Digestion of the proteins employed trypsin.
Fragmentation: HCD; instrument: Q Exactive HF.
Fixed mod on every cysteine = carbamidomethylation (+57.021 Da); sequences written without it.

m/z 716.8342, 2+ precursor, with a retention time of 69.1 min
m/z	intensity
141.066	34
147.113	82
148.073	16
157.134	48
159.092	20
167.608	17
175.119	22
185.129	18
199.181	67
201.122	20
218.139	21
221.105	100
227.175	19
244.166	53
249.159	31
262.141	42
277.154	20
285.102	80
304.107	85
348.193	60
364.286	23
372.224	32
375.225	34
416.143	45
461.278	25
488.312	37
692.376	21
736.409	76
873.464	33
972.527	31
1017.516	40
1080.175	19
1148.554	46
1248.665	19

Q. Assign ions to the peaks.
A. 147.113 (y1 +K); 262.141 (y2 +D); 375.225 (y3 +L); 488.312 (y4 +I); 285.102 (b2 +M[Oxidation]H); 416.143 (b3 +M); 221.105 (b2-CH4SO); 159.092 (imm(W))

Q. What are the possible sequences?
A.
  M[Oxidation]HMWVEDILDK, probability 99%